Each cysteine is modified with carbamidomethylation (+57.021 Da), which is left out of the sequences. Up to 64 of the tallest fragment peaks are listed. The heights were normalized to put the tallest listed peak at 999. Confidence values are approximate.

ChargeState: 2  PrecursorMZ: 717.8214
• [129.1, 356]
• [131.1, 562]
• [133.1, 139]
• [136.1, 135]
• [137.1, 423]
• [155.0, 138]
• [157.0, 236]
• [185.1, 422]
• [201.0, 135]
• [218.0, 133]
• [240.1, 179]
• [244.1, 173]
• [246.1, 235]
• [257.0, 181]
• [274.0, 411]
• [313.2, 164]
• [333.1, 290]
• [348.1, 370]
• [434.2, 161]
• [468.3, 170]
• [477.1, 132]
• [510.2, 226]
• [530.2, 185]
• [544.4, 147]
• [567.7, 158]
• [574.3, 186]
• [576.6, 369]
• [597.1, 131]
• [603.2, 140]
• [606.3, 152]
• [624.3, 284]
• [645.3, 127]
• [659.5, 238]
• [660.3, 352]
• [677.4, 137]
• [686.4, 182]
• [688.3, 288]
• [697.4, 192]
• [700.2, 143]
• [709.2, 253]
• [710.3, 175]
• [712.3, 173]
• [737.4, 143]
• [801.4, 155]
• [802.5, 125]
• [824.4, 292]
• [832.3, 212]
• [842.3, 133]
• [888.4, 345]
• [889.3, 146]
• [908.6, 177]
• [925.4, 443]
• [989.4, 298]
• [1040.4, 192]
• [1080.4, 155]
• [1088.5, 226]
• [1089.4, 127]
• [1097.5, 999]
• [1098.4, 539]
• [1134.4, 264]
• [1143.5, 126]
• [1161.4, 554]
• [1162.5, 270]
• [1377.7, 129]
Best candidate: LCGDTSLNNM(ox)QR(+10) (near certain, 99%)
Modifications: oxidation on M10 and a heavy SILAC label on R12
Monoisotopic mass: 1433.6267 Da
Precursor mass error: +1.1 ppm
Matched intensity: 23%
Protein: Importin-5 (IPO5, O00410)
Protein positions: 265-276
Taxon: Homo sapiens
Order taken from the database: L1-C2, G3-D4, N9-M10
Ions assigned: 185.1 is y1; 313.2 is y2; 574.3 is y4; 688.3 is y5; 801.4 is y6; 888.4 is y7; 989.4 is y8; 1161.4 is y10; 274.0 is b2; 1143.5 is y10-H2O; 246.1 is a2; 889.3 is y7 M+1; 1162.5 is y10 M+1

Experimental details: The material is from Homo sapiens. Which instrument? Orbitrap Fusion. Fragment m/z values are accurate only to about 0.5.